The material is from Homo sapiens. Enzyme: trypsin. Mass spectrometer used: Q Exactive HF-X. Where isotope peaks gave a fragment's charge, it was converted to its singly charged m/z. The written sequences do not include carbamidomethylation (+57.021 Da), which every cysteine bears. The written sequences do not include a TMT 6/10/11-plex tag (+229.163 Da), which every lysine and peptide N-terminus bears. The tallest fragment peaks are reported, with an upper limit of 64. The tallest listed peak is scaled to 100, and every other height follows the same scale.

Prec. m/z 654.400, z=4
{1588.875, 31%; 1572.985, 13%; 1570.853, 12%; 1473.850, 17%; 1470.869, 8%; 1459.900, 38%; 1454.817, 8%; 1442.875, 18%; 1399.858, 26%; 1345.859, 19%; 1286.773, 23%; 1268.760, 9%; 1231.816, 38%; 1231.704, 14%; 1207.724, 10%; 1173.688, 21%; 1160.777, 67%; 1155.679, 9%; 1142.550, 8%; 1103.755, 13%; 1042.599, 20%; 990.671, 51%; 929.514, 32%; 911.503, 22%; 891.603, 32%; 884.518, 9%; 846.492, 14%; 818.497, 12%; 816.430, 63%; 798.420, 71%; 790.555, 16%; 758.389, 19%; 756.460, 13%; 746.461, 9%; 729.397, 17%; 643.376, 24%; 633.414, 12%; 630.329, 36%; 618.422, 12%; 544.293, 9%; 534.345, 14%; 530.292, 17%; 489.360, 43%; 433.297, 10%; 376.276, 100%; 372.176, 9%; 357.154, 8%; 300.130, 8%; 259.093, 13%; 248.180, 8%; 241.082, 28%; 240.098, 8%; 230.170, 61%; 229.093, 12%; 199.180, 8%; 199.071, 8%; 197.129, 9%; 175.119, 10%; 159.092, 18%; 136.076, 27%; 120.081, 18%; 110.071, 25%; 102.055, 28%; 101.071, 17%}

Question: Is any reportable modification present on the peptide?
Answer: No reportable modification.

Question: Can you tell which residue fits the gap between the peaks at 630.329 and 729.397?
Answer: The gap is 99.068, which matches valine (V), residue mass 99.068.

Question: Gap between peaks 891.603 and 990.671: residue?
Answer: Taking the difference yields 99.068, in agreement with valine (V), residue mass 99.068.

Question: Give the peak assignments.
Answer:
m/z 102.055: imm E
m/z 229.093: NN internal
m/z 230.170: cleaved tag
m/z 300.130: NNA internal
m/z 357.154: NNAG internal
m/z 376.276: y1
m/z 630.329: b4
m/z 729.397: b5
m/z 790.555: y3
m/z 798.420: b6-H2O
m/z 816.430: b6
m/z 891.603: y4
m/z 911.503: b7-H2O
m/z 929.514: b7
m/z 990.671: y5
m/z 1042.599: b8
m/z 1103.755: y6
m/z 1155.679: b9
m/z 1160.777: y7
m/z 1231.816: y8
m/z 1345.859: y9
m/z 1442.875: y10-NH3
m/z 1454.817: b12
m/z 1459.900: y10
m/z 1572.985: y11

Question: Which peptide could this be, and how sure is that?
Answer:
- EVGDVSILINNAGIVTGKK - high

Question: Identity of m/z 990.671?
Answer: The peak at m/z 990.671 is the ion y5, which here means the last 5 residues (VTGKK), charge 1+.